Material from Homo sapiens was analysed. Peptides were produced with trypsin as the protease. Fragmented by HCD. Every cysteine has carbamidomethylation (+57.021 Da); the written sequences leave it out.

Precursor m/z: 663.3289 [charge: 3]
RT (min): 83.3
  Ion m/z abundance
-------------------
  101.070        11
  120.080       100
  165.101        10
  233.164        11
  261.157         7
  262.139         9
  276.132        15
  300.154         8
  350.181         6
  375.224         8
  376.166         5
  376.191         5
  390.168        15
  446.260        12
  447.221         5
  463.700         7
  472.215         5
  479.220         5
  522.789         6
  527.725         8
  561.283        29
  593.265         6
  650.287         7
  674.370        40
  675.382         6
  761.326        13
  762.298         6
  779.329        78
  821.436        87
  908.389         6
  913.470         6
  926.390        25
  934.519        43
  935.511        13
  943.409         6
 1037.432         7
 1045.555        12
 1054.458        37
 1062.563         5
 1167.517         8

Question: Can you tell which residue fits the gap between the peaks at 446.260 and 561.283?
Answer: Observed 115.023, residue mass 115.027, matched to aspartate (D).

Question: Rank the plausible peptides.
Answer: (+42.01)-IGHENGEFQIFLDALDK
Est. probability: 99%
Also possible: nothing close

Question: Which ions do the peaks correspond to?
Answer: Q immonium = 101.070, F immonium = 120.080, IF-CO internal = 233.164, IF internal = 261.157, y2 = 262.139, FQ internal = 276.132, LDA internal = 300.154, b3 = 350.181, y3 = 375.224, b7 2+ = 390.168, y4 = 446.260, FLDA internal = 447.221, b8 2+ = 463.700, b4 = 479.220, y9-H2O 2+ = 522.789, b9 2+ = 527.725, y5 = 561.283, b5 = 593.265, b6 = 650.287, y6 = 674.370, b7-H2O = 761.326, b7-NH3 = 762.298, b7 = 779.329, y7 = 821.436, b8-H2O = 908.389, b8 = 926.390, y8 = 934.519, b9-NH3 = 1037.432, y9-NH3 = 1045.555, b9 = 1054.458, y9 = 1062.563, b10 = 1167.517